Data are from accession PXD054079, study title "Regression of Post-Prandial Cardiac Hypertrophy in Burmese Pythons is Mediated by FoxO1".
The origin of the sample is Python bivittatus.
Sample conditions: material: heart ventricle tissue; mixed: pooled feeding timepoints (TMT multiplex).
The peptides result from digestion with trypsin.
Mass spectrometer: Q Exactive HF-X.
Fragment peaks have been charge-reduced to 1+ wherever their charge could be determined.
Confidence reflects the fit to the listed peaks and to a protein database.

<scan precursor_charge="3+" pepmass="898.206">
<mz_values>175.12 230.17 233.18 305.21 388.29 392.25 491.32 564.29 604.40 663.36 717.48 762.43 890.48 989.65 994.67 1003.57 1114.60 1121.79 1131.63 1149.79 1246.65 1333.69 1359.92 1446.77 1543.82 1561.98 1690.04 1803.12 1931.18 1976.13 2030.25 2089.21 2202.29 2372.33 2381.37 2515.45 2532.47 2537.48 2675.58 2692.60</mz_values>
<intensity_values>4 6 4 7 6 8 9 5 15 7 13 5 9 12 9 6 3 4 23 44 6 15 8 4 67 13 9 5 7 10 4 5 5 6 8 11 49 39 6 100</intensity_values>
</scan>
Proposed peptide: [TMTpro]-SVLLK[TMTpro]PISDQIQVVQNFR
Certainty: 99%
Mods: a TMTpro tag on the N-terminus and a TMTpro tag on K5
Elemental formula: C110[13C]14H208N28[15N]4O33
Calculated monoisotopic mass: 2691.5933 Da
Intensity explained: 73%
Backbone bonds with an ion: 15 of 17
Protein match: Adenylyl cyclase-associated protein (CAP1, A0A9F2QYB0)
Position in protein: 101-118
Protein's organism: Python bivittatus
Neutral mass: 2691.596 Da
Peptide ends: one end was not made by the enzyme
Stretches of unproven order: Q15-F17
Fragment ions: 2692.60 is precursor; 1543.82 is y13; 1149.79 is b5; 1131.63 is y9; 604.40 is b3; 1333.69 is y11; 1561.98 is b9; 717.48 is b4; 1976.13 is y14; 491.32 is b2; 890.48 is y7; 1690.04 is b10; 1359.92 is b7; 392.25 is b1; 663.36 is y5; 305.21 is intact tag; 1931.18 is b12; 1246.65 is y10; 1003.57 is y8; 2089.21 is y15; 564.29 is y4; 2202.29 is y16; 1803.12 is b11; 762.43 is y6; 1121.79 is a5; 175.12 is y1; 2030.25 is b13; 1446.77 is y12; 1114.60 is y9-NH3